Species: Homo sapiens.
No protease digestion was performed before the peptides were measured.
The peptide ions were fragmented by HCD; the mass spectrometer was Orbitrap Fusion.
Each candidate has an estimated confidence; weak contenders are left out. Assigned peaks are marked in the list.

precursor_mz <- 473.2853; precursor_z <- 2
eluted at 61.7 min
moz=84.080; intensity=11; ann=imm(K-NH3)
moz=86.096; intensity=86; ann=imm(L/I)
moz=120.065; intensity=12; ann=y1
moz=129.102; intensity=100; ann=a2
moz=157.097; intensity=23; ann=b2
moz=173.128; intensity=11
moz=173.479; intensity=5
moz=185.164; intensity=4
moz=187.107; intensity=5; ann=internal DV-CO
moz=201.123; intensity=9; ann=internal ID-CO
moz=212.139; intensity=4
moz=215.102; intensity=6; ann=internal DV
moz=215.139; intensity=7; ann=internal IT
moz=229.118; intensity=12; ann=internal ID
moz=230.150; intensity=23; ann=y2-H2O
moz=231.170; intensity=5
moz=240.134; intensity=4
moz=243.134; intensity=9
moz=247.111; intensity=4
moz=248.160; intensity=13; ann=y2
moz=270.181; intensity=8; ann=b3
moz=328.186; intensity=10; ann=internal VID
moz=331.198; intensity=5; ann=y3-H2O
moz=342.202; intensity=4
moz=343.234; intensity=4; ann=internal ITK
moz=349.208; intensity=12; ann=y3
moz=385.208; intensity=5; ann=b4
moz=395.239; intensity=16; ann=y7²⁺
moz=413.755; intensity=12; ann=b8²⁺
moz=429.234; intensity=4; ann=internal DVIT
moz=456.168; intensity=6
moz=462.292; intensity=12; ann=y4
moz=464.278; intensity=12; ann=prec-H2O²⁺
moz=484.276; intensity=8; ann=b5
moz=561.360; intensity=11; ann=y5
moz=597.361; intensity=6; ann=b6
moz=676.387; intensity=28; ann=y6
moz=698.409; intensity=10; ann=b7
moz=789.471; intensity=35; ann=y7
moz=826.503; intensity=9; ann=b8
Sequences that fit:
* GVIDVITKT 0.99
Modified residues: none; Calculated monoisotopic mass: 944.5542 Da; Error: +1.9 ppm; Intensity explained: 90%; Cleavages seen: 7 of 8; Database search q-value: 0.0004; Species: Homo sapiens